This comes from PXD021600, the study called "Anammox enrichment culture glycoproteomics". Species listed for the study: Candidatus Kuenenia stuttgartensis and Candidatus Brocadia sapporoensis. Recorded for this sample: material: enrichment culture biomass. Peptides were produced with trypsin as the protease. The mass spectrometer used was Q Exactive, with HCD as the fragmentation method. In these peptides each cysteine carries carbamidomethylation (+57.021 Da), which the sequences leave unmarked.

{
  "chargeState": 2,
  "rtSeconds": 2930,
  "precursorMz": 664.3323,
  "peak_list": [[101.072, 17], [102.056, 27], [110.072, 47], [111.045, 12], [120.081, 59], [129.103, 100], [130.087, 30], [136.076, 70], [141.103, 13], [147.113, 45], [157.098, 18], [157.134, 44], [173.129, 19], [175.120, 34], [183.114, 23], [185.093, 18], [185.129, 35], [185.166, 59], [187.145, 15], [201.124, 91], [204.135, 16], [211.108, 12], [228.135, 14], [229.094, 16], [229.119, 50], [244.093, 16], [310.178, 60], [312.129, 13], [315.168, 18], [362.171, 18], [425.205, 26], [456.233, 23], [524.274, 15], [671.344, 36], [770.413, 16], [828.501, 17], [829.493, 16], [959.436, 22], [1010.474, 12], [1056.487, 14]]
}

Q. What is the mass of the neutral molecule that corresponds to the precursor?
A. A neutral mass of 1326.650 Da follows from (m/z − 1.00728) × 2.

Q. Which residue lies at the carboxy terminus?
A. Lysine, symbol K.

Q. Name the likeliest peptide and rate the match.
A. {"VENNTVFVDYK": "near certain, 99%"}

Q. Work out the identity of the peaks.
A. 129.10 = y1-H2O+, 201.12 = a2+, 136.08 = imm Y, 310.18 = y2+, 120.08 = imm F, 229.12 = b2+, 147.11 = y1+, 671.34 = y5+, 130.09 = y1-NH3+, 102.06 = imm E, 425.21 = y3+, 315.17 = a3+, 362.17 = int FVD, 244.09 = int EN, 770.41 = y6+, 229.09 = int NN, 524.27 = y4+, 211.11 = b2-H2O+

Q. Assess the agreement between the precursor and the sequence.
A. The calculated m/z equals 664.3301; accordingly, the error equals +3.4 ppm.